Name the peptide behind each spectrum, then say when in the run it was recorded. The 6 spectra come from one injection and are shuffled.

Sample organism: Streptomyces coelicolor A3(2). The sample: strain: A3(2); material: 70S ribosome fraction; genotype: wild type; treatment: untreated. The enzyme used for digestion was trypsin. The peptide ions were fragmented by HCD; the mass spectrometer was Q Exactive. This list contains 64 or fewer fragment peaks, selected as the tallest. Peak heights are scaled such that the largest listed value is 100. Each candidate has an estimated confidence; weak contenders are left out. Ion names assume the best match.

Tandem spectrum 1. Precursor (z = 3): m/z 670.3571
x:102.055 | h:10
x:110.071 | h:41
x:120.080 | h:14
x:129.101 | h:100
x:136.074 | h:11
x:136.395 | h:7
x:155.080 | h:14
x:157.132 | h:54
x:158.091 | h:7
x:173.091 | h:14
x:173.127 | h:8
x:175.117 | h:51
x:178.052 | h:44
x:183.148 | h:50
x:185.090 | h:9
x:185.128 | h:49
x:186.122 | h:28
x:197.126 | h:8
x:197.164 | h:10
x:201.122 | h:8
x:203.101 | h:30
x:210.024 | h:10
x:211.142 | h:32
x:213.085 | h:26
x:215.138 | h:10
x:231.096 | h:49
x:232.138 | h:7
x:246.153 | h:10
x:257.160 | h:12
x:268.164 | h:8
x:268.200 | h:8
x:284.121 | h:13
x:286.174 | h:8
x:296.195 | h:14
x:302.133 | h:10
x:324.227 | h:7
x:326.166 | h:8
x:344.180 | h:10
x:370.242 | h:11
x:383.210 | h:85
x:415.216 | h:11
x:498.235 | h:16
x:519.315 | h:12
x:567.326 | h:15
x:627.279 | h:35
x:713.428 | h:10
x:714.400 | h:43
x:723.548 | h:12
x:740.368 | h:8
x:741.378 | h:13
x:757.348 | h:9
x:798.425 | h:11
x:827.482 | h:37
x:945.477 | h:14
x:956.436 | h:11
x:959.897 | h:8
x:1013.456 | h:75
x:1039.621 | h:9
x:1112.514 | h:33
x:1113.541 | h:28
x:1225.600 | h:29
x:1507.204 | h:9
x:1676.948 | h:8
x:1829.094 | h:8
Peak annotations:
  102.055 immonium E
  110.071 immonium H
  157.132 a(2)
  158.091 y(1)-NH3
  175.117 y(1)
  185.128 b(2)
  246.153 y(2)
  257.160 AGK internal
  268.164 b(3)-H2O
  284.121 ATE-H2O internal
  286.174 b(3)
  302.133 ATE internal
  326.166 TEL-H2O internal
  344.180 TEL internal
  370.242 LAGK internal
  383.210 y(3)
  415.216 b(4)
  498.235 y(4)
  627.279 y(5)
  740.368 y(6)
  741.378 y(14)^2+
  956.436 y(8)
  1013.456 y(9)
  1112.514 y(10)
  1225.600 y(11)
Peptide call: LATELAGKLVGESLEDHAR
Probability correct: 0.99
Could also be: none
Elution time: 57.9 minutes

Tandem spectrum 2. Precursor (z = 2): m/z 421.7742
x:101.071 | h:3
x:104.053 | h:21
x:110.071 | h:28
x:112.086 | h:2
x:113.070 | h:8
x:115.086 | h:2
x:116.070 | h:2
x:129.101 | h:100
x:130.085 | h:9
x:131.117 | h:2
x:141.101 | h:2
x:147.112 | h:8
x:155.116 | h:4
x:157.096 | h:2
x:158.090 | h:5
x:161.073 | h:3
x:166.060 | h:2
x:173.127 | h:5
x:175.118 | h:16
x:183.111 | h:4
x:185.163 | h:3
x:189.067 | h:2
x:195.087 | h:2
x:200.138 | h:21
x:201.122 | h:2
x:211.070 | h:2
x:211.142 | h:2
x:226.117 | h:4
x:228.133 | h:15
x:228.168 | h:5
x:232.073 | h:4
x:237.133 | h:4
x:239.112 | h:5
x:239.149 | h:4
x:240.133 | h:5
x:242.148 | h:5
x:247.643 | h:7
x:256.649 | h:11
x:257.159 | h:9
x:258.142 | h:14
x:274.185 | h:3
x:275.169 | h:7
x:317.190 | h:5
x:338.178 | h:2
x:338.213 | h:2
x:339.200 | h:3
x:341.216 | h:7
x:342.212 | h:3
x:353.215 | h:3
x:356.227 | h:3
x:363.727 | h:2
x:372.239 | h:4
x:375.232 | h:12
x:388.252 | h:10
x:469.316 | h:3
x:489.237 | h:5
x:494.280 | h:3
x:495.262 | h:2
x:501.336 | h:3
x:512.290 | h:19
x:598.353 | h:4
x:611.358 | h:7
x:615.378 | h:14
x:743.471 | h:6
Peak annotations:
  101.071 immonium Q
  129.101 y(1)-H2O
  130.085 y(1)-NH3
  147.112 y(1)
  211.142 b(2)-NH3
  228.168 b(2)
  257.159 y(2)-H2O
  258.142 y(2)-NH3
  275.169 y(2)
  342.212 b(3)
  363.727 y(6)-NH3^2+
  372.239 y(6)^2+
  388.252 y(3)
  501.336 y(4)
  598.353 y(5)-NH3
  615.378 y(5)
  743.471 y(6)
Peptide call: VKNILQK
Probability correct: 0.99
Could also be: none
Elution time: 14.9 minutes

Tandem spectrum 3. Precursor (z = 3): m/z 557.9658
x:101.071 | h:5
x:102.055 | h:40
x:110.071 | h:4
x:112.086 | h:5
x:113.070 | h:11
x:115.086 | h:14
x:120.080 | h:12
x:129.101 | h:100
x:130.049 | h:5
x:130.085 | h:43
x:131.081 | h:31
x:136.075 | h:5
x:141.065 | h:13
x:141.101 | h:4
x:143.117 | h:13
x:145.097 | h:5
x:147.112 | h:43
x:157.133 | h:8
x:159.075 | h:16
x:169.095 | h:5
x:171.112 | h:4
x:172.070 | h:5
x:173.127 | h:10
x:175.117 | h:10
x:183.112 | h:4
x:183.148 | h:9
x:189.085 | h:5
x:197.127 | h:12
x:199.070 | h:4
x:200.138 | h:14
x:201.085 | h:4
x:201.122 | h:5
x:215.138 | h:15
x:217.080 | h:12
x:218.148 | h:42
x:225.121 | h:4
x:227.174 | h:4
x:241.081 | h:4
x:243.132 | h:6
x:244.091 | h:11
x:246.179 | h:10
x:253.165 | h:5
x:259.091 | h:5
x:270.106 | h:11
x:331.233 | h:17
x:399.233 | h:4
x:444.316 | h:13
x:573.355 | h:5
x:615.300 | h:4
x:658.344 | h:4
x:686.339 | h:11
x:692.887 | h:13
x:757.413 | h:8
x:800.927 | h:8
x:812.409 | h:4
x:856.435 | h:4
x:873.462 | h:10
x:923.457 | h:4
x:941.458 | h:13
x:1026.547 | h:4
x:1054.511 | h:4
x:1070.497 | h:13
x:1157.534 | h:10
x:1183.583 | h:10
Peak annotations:
  102.055 immonium E
  112.086 immonium R-NH3
  129.101 y(1)-H2O
  130.085 y(1)-NH3
  131.081 a(2)
  141.065 b(2)-H2O
  147.112 y(1)
  159.075 b(2)
  200.138 y(2)-H2O
  201.122 y(2)-NH3
  218.148 y(2)
  270.106 b(3)-H2O
  331.233 y(3)
  399.233 ELR internal
  444.316 y(4)
  573.355 y(5)
  658.344 a(6)
  686.339 b(6)
  692.887 y(12)^2+
  757.413 y(13)^2+
  800.927 y(14)^2+
  856.435 y(8)-NH3
  873.462 y(8)
Peptide call: ASELRELGNEELLAK
Probability correct: 0.99
Could also be: none
Elution time: 46.4 minutes

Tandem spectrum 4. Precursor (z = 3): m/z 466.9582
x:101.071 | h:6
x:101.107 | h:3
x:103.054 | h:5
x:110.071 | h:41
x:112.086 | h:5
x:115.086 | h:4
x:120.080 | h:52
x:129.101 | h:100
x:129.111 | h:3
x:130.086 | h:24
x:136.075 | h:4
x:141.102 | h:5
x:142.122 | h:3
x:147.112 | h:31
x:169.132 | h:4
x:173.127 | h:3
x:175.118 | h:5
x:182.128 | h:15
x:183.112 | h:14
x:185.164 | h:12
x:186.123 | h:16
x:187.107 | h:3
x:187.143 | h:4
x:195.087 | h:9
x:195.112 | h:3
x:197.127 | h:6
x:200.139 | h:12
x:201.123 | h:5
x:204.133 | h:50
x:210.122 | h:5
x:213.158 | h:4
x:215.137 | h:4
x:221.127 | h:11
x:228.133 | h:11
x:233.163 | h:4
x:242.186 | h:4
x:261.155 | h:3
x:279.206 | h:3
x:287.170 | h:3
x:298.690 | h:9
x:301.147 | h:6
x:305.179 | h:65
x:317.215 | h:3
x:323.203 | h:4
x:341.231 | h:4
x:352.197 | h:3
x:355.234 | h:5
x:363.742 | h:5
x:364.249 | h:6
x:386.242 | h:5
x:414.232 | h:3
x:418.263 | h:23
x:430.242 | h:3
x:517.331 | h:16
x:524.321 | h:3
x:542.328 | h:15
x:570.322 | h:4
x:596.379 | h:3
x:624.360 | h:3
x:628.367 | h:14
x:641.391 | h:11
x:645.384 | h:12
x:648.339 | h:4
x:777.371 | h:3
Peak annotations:
  101.071 immonium Q
  101.107 immonium K
  129.101 y(1)-H2O
  130.086 y(1)-NH3
  147.112 y(1)
  186.123 y(2)-H2O
  187.107 y(2)-NH3
  201.123 y(4)-NH3^2+
  204.133 y(2)
  242.186 b(2)
  287.170 y(3)-H2O
  301.147 KGD internal
  305.179 y(3)
  414.232 KGDL internal
  418.263 y(4)
  517.331 y(5)
  524.321 b(5)-H2O
  542.328 b(5)
  628.367 y(6)-NH3
  645.384 y(6)
Peptide call: IKKGDLVQVITGK
Probability correct: 0.98
Could also be: none
Elution time: 45.2 minutes

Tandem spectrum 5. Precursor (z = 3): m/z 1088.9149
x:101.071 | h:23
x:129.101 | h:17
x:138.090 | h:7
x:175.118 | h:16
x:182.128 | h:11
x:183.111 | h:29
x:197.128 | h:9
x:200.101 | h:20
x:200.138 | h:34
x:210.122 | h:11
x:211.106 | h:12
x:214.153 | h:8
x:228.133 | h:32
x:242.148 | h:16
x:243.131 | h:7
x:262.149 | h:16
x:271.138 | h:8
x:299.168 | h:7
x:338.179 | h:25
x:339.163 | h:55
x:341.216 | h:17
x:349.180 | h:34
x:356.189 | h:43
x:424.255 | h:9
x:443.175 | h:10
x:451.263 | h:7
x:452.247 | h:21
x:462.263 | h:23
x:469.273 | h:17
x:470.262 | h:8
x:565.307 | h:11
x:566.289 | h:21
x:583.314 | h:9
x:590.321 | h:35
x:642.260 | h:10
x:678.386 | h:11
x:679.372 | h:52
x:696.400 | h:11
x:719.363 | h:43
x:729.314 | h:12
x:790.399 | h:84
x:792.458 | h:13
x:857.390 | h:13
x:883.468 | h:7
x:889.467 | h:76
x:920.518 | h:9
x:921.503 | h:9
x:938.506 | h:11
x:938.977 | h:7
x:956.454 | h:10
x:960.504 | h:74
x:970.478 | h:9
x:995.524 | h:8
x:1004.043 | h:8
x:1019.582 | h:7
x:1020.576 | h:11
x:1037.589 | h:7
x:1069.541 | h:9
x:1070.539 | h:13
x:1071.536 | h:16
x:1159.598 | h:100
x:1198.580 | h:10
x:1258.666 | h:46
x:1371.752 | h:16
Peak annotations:
  101.071 a(1)
  175.118 y(1)
  200.101 AQ internal
  200.138 a(2)
  210.122 b(2)-H2O
  211.106 b(2)-NH3
  214.153 QL-CO internal
  228.133 b(2)
  242.148 QL internal
  243.131 LE internal
  262.149 y(2)
  271.138 AQA internal
  299.168 VAQ internal
  338.179 b(3)-H2O
  339.163 b(3)-NH3
  341.216 VQL internal
  349.180 y(3)
  356.189 b(3)
  443.175 PETD internal
  451.263 b(4)-H2O
  452.247 b(4)-NH3
  462.263 y(4)
  469.273 b(4)
  565.307 b(5)-H2O
  566.289 b(5)-NH3
  583.314 b(5)
  590.321 y(5)
  678.386 b(6)-H2O
  679.372 b(6)-NH3
  696.400 b(6)
  719.363 y(6)
  790.399 y(7)
  792.458 b(7)-NH3
  883.468 b(16)^2+
  889.467 y(8)
  920.518 b(8)-H2O
  921.503 b(8)-NH3
  938.977 b(17)-NH3^2+
  960.504 y(9)
  995.524 b(18)-NH3^2+
  1004.043 b(18)^2+
  1019.582 b(9)-H2O
  1037.589 b(9)
  1071.536 y(10)-NH3
  1159.598 y(11)
  1258.666 y(12)
  1371.752 y(13)
Peptide call: QVQLNILEVKSPETDAQLVAQAVAEQLSSR
Probability correct: 0.99
Could also be: none
Elution time: 98.9 minutes

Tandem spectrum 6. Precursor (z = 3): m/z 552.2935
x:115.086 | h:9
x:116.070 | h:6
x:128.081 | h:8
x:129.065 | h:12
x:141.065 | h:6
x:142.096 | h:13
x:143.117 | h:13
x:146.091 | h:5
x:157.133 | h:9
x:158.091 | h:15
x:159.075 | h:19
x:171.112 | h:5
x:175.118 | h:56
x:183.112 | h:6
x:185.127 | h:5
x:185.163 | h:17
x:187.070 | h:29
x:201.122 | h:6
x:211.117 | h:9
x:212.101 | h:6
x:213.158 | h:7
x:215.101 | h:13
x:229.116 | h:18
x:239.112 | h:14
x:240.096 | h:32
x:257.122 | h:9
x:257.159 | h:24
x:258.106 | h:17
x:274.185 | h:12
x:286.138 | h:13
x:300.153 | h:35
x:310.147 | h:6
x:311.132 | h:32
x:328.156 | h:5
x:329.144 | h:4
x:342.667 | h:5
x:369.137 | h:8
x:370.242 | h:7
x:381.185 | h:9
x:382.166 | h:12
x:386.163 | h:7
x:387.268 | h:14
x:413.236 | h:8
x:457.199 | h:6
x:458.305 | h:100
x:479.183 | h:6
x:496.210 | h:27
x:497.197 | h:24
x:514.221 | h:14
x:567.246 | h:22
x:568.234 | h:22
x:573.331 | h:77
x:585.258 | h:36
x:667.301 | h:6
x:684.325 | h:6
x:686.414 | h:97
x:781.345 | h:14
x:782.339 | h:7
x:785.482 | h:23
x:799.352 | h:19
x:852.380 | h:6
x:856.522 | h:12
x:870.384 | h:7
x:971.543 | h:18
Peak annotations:
  143.117 AV-CO internal
  157.133 AL-CO internal
  158.091 y(1)-NH3
  159.075 AD-CO internal
  171.112 AV internal
  175.118 y(1)
  185.127 AL internal
  185.163 VL-CO internal
  187.070 AD internal
  201.122 LD-CO internal
  213.158 VL internal
  215.101 VD internal
  229.116 LD internal
  239.112 b(2)-H2O
  240.096 b(2)-NH3
  257.122 b(2)
  257.159 y(2)-NH3
  258.106 AAD internal
  274.185 y(2)
  286.138 DAV internal
  300.153 LDA internal
  310.147 b(3)-H2O
  311.132 b(3)-NH3
  328.156 b(3)
  329.144 AADA internal
  370.242 y(3)-NH3
  381.185 b(4)-H2O
  382.166 b(4)-NH3
  386.163 QAAD internal
  387.268 y(3)
  413.236 LDAL internal
  458.305 y(4)
  496.210 b(5)-H2O
  497.197 b(5)-NH3
  514.221 b(5)
  567.246 b(6)-H2O
  568.234 b(6)-NH3
  573.331 y(5)
  585.258 b(6)
  667.301 b(7)-NH3
  684.325 b(7)
  686.414 y(6)
  781.345 b(8)-H2O
  785.482 y(7)
  799.352 b(8)
  852.380 b(9)-H2O
  856.522 y(8)
  870.384 b(9)
  971.543 y(9)
Peptide call: QQAADAVDAVLDALVR
Probability correct: 0.99
Could also be: none
Elution time: 100.8 minutes